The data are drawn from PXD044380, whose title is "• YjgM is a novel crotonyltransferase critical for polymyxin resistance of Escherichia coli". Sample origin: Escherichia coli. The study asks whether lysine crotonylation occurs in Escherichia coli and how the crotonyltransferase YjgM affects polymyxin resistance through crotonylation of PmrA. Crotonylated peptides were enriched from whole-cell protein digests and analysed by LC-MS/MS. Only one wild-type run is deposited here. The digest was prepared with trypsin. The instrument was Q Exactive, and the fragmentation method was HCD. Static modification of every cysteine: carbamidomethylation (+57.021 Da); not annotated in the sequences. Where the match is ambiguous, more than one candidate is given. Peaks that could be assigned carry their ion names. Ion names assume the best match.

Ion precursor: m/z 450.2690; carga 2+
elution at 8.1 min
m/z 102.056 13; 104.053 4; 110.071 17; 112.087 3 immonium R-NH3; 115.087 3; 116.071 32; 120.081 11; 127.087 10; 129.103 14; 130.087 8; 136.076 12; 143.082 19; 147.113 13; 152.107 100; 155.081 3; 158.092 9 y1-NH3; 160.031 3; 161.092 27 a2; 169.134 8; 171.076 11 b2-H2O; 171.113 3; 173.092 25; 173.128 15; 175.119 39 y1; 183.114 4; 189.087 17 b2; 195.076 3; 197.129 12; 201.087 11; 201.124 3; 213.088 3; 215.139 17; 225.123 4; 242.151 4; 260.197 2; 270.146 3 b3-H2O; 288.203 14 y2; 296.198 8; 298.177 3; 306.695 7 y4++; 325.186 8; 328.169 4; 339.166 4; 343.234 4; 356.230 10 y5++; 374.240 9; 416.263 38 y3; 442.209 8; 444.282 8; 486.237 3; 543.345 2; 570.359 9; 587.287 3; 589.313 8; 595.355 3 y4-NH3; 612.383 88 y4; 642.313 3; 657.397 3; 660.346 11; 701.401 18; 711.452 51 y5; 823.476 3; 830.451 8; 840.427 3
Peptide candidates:
- STVK(cr)QLR, 99%
PTMs: crotonylation on K4
Chemical formula: C39H70N12O12
Monoisotopic mass: 898.5236 Da
Precursor error: -0.2 ppm
Share of listed intensity explained: 39%
Bond coverage: 5 of 6
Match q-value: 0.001
Organism: Escherichia coli
Observed mass: 898.523 Da